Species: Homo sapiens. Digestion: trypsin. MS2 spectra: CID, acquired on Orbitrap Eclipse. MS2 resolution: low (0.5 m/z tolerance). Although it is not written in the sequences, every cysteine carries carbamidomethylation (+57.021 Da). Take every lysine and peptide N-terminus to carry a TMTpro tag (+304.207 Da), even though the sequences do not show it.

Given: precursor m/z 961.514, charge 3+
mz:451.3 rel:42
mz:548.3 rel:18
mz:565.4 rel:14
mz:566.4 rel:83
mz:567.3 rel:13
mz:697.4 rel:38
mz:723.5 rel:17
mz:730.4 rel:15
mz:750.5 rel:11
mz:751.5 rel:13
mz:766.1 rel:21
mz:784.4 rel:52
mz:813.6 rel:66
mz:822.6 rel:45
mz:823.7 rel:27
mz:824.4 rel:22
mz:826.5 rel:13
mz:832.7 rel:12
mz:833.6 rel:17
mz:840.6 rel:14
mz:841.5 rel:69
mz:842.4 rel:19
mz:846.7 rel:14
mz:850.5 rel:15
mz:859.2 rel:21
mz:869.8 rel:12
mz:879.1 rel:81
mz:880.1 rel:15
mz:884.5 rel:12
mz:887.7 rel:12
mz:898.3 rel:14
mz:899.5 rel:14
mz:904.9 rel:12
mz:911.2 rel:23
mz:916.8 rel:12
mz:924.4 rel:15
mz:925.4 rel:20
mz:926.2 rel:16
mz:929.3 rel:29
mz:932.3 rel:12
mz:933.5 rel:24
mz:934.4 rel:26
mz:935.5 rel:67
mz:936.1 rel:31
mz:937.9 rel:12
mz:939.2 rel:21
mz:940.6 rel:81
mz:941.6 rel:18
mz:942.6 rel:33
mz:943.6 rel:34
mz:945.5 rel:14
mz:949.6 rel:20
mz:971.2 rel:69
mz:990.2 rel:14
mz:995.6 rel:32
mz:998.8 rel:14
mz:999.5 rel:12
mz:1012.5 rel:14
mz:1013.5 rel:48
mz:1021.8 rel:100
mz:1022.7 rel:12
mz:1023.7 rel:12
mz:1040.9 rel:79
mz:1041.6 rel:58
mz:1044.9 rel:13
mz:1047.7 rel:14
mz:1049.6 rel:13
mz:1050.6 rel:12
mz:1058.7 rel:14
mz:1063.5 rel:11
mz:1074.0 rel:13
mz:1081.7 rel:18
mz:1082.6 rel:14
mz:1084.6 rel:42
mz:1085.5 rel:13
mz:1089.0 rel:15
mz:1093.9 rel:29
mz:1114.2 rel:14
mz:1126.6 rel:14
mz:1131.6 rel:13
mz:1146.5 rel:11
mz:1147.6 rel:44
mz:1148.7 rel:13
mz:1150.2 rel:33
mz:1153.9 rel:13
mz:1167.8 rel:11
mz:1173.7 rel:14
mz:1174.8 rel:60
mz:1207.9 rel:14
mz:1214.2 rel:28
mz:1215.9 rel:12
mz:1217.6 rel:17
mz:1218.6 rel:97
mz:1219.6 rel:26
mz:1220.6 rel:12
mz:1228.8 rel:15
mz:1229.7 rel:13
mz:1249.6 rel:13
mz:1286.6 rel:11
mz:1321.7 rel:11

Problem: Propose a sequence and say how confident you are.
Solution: YVTTCAFAPNTLLLATGSMDK
Est. probability: 99%

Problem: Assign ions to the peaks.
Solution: 451.3 [y1] | 548.3 [y2-H2O] | 566.4 [y2] | 697.4 [y3] | 751.5 [b4-H2O] | 766.1 [b11++] | 784.4 [y4] | 813.6 [b12-H2O++] | 822.6 [b12++] | 841.5 [y5] | 842.4 [y5 iso1] | 879.1 [b13++] | 935.5 [b14++] | 971.2 [b15++] | 1013.5 [y7] | 1021.8 [b16++] | 1084.6 [b18-H2O++] | 1093.9 [b18++] | 1126.6 [y8] | 1147.6 [b7] | 1148.7 [b7 iso1] | 1218.6 [b8] | 1219.6 [b8 iso1]

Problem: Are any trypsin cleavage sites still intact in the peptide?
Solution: None present.